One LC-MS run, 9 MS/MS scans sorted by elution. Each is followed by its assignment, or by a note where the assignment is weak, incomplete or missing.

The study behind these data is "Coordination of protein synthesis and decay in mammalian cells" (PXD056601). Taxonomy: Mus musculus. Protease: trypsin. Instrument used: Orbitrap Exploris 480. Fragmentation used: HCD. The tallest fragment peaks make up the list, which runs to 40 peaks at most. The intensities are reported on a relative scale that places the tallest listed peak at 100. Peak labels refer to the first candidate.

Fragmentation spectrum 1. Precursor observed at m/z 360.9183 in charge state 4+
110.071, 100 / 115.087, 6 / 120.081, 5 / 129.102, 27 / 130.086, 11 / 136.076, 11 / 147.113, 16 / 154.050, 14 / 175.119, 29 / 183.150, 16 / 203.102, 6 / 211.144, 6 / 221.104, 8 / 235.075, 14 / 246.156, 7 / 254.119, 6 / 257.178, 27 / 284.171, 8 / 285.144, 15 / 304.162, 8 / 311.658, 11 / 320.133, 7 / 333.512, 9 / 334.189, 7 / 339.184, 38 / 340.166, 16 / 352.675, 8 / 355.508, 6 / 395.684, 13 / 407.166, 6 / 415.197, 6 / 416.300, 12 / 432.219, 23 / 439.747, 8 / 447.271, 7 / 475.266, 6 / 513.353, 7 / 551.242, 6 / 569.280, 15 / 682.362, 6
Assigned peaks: imm. H (110.071) | y1-18 (129.102) | y1-17 (130.086) | y1 (147.113) | b2 (235.075) | y2 (284.171) | y6^2+ (311.658) | y7^2+ (340.166) | y8-18^2+ (395.684)
Shortlist:
- SM[+15.9949]PLSTEGGGSHHK	0.90

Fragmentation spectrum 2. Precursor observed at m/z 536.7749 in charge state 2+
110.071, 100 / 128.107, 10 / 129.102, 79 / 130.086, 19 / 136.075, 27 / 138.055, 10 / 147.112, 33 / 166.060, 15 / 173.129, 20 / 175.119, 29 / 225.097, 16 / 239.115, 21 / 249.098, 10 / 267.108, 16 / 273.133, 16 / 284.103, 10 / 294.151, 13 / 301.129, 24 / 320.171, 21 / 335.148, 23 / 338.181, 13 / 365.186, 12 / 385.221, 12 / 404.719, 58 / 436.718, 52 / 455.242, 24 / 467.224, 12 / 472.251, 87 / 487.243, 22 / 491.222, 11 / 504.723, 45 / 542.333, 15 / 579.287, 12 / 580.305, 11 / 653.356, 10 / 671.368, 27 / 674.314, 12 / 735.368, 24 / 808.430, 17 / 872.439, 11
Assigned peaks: imm. H (110.071) | y1-18 (129.102) | y1-17 (130.086) | y1 (147.112) | a2 (173.129) | y2 (294.151) | b3-18 (320.171) | b3 (338.181) | y3 (365.186) | y7-64^2+ (404.719) | y7^2+ (436.718) | y8-64^2+ (455.242) | b4 (467.224) | y8^2+ (487.243) | y5-64 (542.333) | b5 (580.305) | y6-64 (671.368) | y6 (735.368) | y7-64 (808.430) | y7 (872.439)
Shortlist:
- VTHELQAM[+15.9949]K	0.99

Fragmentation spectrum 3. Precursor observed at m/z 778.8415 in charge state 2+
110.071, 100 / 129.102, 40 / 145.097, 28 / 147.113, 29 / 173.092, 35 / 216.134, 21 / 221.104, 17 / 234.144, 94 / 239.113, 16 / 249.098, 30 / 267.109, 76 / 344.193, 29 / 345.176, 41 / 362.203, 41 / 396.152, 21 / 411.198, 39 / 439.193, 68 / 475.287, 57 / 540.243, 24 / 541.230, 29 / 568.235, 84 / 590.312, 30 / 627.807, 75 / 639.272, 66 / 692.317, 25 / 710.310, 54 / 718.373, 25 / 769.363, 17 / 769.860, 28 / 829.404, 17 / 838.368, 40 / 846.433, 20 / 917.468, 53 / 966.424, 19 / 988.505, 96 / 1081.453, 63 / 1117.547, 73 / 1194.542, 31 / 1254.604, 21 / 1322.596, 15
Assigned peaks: imm. H (110.071) | b9^2+ (541.230) | b9 (1081.453)
Shortlist:
- LEQEEHADETAER	0.60
Probable co-eluting peptide: TAEHEAAQQDLQSK, 2+, precursor 778.37. Ions: y1 (147.113) | b2 (173.092) | y2 (234.144) | y3 (362.203) | b4 (439.193) | y4 (475.287) | b5 (568.235) | y5 (590.312) | b6 (639.272) | b7 (710.310) | y6 (718.373) | b8 (838.368) | y7 (846.433) | y8 (917.468) | b9 (966.424) | y9 (988.505) | y10 (1117.547) | b11 (1194.542) | y11 (1254.604) | b12 (1322.596)

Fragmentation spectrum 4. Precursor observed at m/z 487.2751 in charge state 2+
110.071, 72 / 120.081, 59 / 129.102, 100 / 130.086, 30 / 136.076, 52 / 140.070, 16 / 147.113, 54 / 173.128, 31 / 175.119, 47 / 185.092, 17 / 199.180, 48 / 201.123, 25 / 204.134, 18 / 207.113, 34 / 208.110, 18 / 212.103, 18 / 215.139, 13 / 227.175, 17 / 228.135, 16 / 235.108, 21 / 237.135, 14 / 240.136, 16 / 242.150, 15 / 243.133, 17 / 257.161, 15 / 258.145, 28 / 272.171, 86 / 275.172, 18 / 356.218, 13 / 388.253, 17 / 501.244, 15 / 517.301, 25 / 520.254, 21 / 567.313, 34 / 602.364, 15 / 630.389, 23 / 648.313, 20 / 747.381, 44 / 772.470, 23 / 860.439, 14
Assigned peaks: y1-18 (129.102) | y1-17 (130.086) | y1 (147.113) | a2 (199.180) | y2-17 (201.123) | b2 (227.175) | y5 (520.254) | y7 (747.381)
Shortlist:
- LLNIAC[+57.0215]AAK	0.75

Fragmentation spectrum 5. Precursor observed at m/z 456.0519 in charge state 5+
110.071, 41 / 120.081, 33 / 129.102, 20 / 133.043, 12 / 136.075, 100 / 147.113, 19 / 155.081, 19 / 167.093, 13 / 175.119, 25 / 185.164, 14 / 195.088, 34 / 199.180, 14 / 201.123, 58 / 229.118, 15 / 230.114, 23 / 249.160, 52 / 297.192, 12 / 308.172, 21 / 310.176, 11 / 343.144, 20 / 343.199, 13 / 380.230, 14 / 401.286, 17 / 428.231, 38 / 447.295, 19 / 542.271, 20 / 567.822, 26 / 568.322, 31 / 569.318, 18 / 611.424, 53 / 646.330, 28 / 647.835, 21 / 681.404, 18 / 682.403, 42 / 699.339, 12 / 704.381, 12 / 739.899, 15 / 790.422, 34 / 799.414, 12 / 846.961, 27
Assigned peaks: imm. H (110.071) | imm. C(cam) (133.043) | imm. Y (136.075) | internal GH-28 (167.093) | y1 (175.119) | internal GH (195.088) | a2 (249.160) | internal IGH (308.172) | y3 (401.286) | y9^2+ (567.822) | y9^2+ isotope (568.322) | y5 (611.424) | y10^2+ (647.835) | y11^2+ (704.381) | y12^2+ (739.899) | y13^2+ (790.422) | y14^2+ (846.961)
Shortlist:
- LYIGHLTALC[+57.0215]HDRDPLILR	0.99

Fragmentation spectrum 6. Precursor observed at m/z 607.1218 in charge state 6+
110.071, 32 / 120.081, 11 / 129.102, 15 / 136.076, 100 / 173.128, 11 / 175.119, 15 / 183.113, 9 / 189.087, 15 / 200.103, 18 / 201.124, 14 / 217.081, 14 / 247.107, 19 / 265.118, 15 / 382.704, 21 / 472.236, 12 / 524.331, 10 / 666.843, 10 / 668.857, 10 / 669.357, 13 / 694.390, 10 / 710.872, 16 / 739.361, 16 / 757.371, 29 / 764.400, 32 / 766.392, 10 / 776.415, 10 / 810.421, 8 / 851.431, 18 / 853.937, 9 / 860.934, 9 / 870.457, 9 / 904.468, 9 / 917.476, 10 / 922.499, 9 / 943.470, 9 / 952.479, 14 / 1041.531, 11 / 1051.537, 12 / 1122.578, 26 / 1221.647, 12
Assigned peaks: imm. H (110.071) | imm. Y (136.076) | y1 (175.119) | a2 (265.118) | y4 (524.331) | y6 (776.415) | y14^2+ (860.934) | y7 (904.468) | y15^2+ (917.476) | y8 (1041.531)
Shortlist:
- EYYSEADASHC[+57.0215]IHQILESVNHIHQHDIVHR	0.60
Probable co-eluting peptide: LSAQAQVAEDILDKYR, 3+, precursor 607.32. Ions: b2 (201.124) | y5 (694.390) | y7 (922.499) | y8 (1051.537) | y9 (1122.578) | y10 (1221.647)

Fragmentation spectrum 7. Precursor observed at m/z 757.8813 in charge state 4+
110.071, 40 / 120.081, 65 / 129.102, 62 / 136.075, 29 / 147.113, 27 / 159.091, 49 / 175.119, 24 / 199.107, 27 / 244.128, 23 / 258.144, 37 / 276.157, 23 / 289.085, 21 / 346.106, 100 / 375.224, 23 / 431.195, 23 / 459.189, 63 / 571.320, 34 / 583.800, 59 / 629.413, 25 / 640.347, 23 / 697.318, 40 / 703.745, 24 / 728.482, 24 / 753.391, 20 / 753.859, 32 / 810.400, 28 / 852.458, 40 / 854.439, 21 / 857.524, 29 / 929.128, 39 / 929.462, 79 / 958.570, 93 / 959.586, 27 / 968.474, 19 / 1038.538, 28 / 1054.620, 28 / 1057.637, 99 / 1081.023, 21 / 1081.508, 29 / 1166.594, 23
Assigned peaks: imm. H (110.071) | y1-18 (129.102) | y1 (147.113) | imm. W (159.091) | b3 (244.128) | y2-18 (258.144) | y2 (276.157) | y3 (375.224) | y12^2+ (697.318) | precursor-18^4+ (753.391) | y13^2+ (753.859) | y14^2+ (810.400) | y7 (854.439) | y24^3+ (929.128) | y24^3+ isotope (929.462) | y8 (968.474) | y18^2+ (1081.508)
Shortlist:
- SGVPEALRGEVWQLLAGC[+57.0215]HNNDHLVEK	0.90

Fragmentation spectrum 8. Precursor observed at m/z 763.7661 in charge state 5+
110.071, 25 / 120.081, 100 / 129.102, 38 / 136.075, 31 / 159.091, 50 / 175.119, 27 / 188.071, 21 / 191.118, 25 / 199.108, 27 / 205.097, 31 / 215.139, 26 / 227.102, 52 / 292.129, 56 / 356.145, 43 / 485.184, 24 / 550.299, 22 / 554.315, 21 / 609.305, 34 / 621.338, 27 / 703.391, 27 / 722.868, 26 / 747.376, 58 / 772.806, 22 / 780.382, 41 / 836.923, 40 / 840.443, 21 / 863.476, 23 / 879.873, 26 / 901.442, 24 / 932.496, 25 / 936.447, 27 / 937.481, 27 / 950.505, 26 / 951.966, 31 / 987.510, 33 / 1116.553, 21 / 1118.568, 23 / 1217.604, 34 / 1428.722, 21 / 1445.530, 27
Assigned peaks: imm. H (110.071) | imm. F (120.081) | y1 (175.119) | internal PEE (356.145) | internal PEEE (485.184) | y4 (554.315) | y10^2+ (609.305) | y12^2+ (722.868) | y13^2+ (780.382) | y14^2+ (836.923) | y7 (840.443) | y15^2+ (901.442) | y16^2+ (951.966) | y8 (987.510) | y9 (1116.553) | y10 (1217.604)
Shortlist:
- MGGEDDELKGLLGLPEEETELDNLTEFNTAHNKR	0.90

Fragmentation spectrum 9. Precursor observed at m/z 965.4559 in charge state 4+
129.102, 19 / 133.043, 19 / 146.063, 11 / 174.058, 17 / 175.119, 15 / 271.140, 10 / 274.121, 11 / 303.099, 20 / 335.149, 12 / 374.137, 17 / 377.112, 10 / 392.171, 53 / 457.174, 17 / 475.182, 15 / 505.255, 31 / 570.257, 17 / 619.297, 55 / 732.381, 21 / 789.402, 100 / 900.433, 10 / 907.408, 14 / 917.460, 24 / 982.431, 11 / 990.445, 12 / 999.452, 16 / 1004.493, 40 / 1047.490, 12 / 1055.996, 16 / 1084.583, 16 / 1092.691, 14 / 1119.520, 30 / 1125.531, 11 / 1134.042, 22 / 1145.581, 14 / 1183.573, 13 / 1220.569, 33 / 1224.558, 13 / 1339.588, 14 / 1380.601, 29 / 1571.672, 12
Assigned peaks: imm. C(cam) (133.043) | a1 (146.063) | b1 (174.058) | y1 (175.119) | internal LC[+57.0215] (274.121) | b2 (303.099) | y2 (335.149) | b3 (374.137) | internal C[+57.0215]TD (377.112) | y3 (392.171) | b4-18 (457.174) | b4 (475.182) | y4 (505.255) | b5-18 (570.257) | y5 (619.297) | y6 (732.381) | y7 (789.402) | y8-17 (900.433) | b15^2+ (907.408) | y8 (917.460) | b8 (982.431) | b17-18^2+ (990.445) | b17^2+ (999.452) | y9 (1004.493) | b18^2+ (1055.996) | y10 (1119.520) | b20-17^2+ (1125.531) | b20^2+ (1134.042) | b21^2+ (1183.573) | y11 (1220.569) | b10 (1224.558) | b11 (1339.588) | y12 (1380.601) | b13 (1571.672)
Shortlist:
- [+42.0106]-MEATLEQHLEDTMKNPSIVGVLC[+57.0215]TDSQGLNLGC[+57.0215]R	0.99